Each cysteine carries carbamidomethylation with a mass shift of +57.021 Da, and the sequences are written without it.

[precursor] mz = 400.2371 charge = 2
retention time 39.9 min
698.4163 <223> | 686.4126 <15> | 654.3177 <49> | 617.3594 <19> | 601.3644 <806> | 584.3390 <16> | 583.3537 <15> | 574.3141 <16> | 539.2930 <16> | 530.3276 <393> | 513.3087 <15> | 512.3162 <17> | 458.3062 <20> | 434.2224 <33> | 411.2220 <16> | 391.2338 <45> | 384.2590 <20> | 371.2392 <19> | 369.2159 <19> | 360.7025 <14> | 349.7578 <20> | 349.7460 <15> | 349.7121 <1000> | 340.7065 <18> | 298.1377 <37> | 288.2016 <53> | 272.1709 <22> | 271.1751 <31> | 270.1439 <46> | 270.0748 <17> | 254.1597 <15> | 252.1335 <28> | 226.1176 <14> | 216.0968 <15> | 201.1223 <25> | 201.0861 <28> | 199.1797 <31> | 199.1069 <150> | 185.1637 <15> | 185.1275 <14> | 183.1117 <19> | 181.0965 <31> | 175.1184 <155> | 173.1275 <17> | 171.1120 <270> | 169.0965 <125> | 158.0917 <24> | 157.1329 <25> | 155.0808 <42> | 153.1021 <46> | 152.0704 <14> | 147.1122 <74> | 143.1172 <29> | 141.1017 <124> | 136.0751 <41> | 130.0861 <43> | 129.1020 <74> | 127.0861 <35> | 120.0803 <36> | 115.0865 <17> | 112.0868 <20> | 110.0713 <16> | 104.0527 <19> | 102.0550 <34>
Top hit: TPAELLR
ID confidence: firm, 99%
Chemical formula: C35H62N10O11
Calculated monoisotopic mass: 798.4600 Da
Precursor error: -0.4 ppm
Bonds covered: 5 of 6
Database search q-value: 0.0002
Source protein: Uncharacterized protein (AXG93_2139s1120, A0A176WKI6)
Organism: Marchantia polymorpha
Observed mass: 798.460 Da
Assignments:
698.4163 <223> (y6) | 686.4126 <15> (unassigned) | 654.3177 <49> (unassigned) | 617.3594 <19> (unassigned) | 601.3644 <806> (y5) | 584.3390 <16> (y5-NH3) | 583.3537 <15> (y5-H2O) | 574.3141 <16> (unassigned) | 539.2930 <16> (unassigned) | 530.3276 <393> (y4) | 513.3087 <15> (unassigned) | 512.3162 <17> (y4-H2O) | 458.3062 <20> (unassigned) | 434.2224 <33> (unassigned) | 411.2220 <16> (PAEL internal) | 391.2338 <45> (p-H2O 2+) | 384.2590 <20> (y3-NH3) | 371.2392 <19> (unassigned) | 369.2159 <19> (unassigned) | 360.7025 <14> (unassigned) | 349.7578 <20> (unassigned) | 349.7460 <15> (unassigned) | 349.7121 <1000> (y6 2+) | 340.7065 <18> (y6-H2O 2+) | 298.1377 <37> (PAE internal) | 288.2016 <53> (y2) | 272.1709 <22> (unassigned) | 271.1751 <31> (y2-NH3) | 270.1439 <46> (b3) | 270.0748 <17> (unassigned) | 254.1597 <15> (unassigned) | 252.1335 <28> (b3-H2O) | 226.1176 <14> (unassigned) | 216.0968 <15> (unassigned) | 201.1223 <25> (unassigned) | 201.0861 <28> (AE internal) | 199.1797 <31> (unassigned) | 199.1069 <150> (b2) | 185.1637 <15> (unassigned) | 185.1275 <14> (unassigned) | 183.1117 <19> (unassigned) | 181.0965 <31> (b2-H2O) | 175.1184 <155> (y1) | 173.1275 <17> (unassigned) | 171.1120 <270> (a2) | 169.0965 <125> (PA internal) | 158.0917 <24> (y1-NH3) | 157.1329 <25> (unassigned) | 155.0808 <42> (unassigned) | 153.1021 <46> (unassigned) | 152.0704 <14> (unassigned) | 147.1122 <74> (unassigned) | 143.1172 <29> (unassigned) | 141.1017 <124> (PA-CO internal) | 136.0751 <41> (unassigned) | 130.0861 <43> (unassigned) | 129.1020 <74> (unassigned) | 127.0861 <35> (unassigned) | 120.0803 <36> (unassigned) | 115.0865 <17> (unassigned) | 112.0868 <20> (Imm-R-NH3) | 110.0713 <16> (unassigned) | 104.0527 <19> (unassigned) | 102.0550 <34> (Imm-E)

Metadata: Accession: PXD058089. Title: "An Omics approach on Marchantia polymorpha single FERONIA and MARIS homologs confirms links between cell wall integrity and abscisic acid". Species: Marchantia polymorpha. Sample conditions: run type: fraction series; material: thallus with rhizoids; pooled conditions: Tak-1, Tak-2, Mpfer-1, Mpmri-1; extract: strong cation exchange fractionation; fraction: SCX fraction 7. Protein cleavage by trypsin. Measured on Q Exactive Plus (HCD).